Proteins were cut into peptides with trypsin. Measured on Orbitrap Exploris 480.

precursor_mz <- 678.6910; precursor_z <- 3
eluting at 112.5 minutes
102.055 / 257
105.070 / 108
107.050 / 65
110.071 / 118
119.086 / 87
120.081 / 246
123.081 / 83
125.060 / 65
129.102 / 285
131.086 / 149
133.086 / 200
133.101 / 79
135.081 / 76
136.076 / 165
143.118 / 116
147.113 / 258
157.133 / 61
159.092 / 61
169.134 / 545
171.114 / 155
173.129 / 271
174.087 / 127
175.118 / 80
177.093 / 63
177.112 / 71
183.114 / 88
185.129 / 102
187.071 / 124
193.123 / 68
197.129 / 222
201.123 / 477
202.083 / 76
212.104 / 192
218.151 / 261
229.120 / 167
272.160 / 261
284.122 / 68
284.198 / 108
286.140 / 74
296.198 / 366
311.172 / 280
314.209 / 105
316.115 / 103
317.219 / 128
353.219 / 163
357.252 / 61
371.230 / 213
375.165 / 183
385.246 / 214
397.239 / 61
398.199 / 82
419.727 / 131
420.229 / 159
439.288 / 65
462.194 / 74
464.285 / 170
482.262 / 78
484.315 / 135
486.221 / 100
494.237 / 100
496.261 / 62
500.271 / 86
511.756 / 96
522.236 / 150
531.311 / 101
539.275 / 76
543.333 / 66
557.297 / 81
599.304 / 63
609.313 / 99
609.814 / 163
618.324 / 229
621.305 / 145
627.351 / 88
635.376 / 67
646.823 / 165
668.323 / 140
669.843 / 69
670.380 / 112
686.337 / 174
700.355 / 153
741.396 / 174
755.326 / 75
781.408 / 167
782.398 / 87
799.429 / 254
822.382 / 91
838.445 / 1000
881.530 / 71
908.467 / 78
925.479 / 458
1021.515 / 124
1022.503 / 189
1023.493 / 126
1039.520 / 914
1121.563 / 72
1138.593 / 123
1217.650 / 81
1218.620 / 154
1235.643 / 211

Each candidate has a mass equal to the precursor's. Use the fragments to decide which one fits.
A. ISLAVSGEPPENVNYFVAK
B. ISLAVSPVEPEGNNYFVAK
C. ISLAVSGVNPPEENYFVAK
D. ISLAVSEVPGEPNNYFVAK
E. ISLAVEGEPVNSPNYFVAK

Best fit: E

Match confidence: confident, 99%
Ions assigned:
Imm-E 102.055
Imm-F 120.081
y1-H2O 129.102
Imm-Y 136.076
int AV-CO 143.118
y1 147.113
int LA-CO 157.133
int PV-CO 169.134
int AV 171.114
a2 173.129
int NS-CO 174.087
b2-H2O 183.114
int LA 185.129
int EG 187.071
int PV 197.129
b2 201.123
int NS 202.083
int PN 212.104
y2 218.151
int VE 229.120
int SLA 272.160
int GEP 284.122
int LAV 284.198
int VEG 286.140
b3-H2O 296.198
int PVN 311.172
b3 314.209
int EGE 316.115
y3 317.219
a4 357.252
int SLAV 371.230
int PNY 375.165
b4 385.246
y7^2 419.727
y4 464.285
b5 484.315
y9-NH3^2 511.756
int PNYF 522.236
y11-H2O^2 609.313
y11-NH3^2 609.814
y11^2 618.324
int PNYFV 621.305
y5 627.351
b7 670.380
y6 741.396
b8-H2O 781.408
b8 799.429
y7 838.445
y8 925.479
y9-H2O 1021.515
y9-NH3 1022.503
y9 1039.520
y10-NH3 1121.563
y10 1138.593
y11-NH3 1218.620
y11 1235.643